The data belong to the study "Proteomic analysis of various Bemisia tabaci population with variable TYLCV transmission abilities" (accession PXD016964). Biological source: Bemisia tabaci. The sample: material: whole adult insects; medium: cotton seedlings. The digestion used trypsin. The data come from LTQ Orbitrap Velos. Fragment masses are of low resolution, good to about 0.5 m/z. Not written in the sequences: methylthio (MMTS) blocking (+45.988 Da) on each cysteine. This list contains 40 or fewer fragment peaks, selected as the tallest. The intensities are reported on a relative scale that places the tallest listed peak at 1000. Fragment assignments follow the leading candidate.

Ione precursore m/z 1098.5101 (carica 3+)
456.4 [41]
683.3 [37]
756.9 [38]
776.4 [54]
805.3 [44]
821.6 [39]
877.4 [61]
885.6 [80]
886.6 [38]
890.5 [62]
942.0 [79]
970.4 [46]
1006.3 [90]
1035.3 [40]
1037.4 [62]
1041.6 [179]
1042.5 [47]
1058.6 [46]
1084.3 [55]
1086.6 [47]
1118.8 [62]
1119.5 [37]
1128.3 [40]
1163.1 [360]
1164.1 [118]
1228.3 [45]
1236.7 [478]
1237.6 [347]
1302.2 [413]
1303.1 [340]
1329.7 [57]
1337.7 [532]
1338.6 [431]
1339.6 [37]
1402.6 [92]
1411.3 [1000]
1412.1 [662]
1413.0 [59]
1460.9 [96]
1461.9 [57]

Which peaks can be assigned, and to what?
b(5)-NH3 456.4; y(11)++ 683.3; y(12)++ 756.9; y(6) 776.4; b(8)-NH3 805.3; y(13)++ 821.6; y(14)++ 885.6; y(7) 890.5; y(15)++ 942.0; y(16)++ 1006.3; y(8) 1037.4; y(17)++ 1041.6; y(19)++ 1163.1; y(20)++ 1236.7; y(21)++ 1302.2; y(22)++ 1337.7; y(23)-NH3++ or y(23)-H2O++ 1402.6; y(23)++ 1411.3; y(24)++ 1460.9

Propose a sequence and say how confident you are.
ATSNVFAMFDQAQIQEFKEAFNMIDQNR (high)

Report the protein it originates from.
EF-hand domain-containing protein (BEMITA_LOCUS3153, A0A9P0A4A9), residues 20 to 47.

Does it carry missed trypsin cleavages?
1 found, after K18.